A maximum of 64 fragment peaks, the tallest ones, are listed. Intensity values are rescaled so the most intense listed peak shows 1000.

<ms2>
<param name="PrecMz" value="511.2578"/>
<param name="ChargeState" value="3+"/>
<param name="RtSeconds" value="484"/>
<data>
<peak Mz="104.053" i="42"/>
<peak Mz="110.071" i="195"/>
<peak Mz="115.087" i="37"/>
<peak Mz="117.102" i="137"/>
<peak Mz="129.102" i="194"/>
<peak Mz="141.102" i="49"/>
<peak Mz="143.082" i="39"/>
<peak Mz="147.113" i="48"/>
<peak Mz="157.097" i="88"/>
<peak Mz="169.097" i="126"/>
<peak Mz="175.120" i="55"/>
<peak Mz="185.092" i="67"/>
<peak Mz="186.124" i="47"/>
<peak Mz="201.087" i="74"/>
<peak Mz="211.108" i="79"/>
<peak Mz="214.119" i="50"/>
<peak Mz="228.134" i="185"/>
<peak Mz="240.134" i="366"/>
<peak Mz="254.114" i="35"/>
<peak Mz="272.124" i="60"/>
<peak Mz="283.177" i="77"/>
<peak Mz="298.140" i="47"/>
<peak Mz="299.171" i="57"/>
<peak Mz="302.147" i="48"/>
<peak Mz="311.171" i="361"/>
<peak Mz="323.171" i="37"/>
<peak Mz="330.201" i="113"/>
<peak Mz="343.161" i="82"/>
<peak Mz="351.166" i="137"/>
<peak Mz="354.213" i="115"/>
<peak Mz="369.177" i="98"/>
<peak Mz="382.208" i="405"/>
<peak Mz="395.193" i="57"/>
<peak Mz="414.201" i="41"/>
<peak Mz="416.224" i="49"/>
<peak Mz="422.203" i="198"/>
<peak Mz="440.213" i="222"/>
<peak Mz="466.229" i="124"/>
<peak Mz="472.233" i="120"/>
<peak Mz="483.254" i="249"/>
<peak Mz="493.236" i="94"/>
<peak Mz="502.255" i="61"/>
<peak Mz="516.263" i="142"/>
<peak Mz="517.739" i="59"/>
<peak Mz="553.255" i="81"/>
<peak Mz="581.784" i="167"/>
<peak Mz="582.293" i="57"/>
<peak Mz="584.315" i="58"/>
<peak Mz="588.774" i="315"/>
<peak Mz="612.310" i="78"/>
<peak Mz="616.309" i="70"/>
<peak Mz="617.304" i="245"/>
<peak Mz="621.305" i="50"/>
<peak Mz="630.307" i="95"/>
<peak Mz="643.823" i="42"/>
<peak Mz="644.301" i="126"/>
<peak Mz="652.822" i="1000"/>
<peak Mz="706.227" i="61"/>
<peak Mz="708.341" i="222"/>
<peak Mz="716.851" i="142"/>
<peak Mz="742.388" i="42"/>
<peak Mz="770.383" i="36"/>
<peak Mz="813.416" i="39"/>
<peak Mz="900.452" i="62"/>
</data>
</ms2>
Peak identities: y1 +K = 147.11; y5 2+ = 330.20; y7 2+ +GD = 416.22; y9 2+ +AE = 516.26; y10 2+ +M = 581.78; y11 2+ +A = 617.30; y12 2+ +A = 652.82; y13 2+ +Q = 716.85; b2 +VQ = 228.13; b3 +A = 299.17; y1-H2O = 129.10; y8-NH3 2+ = 472.23; y13-NH3 2+ = 708.34; b2-NH3 = 211.11; Imm-M = 104.05
Peptide: VQAAMAEGDERARK 0.99
Modifications: none | Intensity explained: 35% | Bond coverage: 8 of 13 | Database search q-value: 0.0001 | Protein match: ROK family protein (Amuc_0590, B2UPF0) | Measured neutral mass: 1530.752 Da

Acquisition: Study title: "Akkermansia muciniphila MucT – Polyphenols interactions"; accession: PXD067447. The sample originates from Akkermansia muciniphila ATCC BAA-835. Conditions of this sample: strain: MucT (ATCC BAA-835); material: cells; medium: basal medium; treatment: vehicle control; time: 21 h. The sample was digested using trypsin. Spectra were acquired by HCD fragmentation; the instrument was Orbitrap Exploris 480.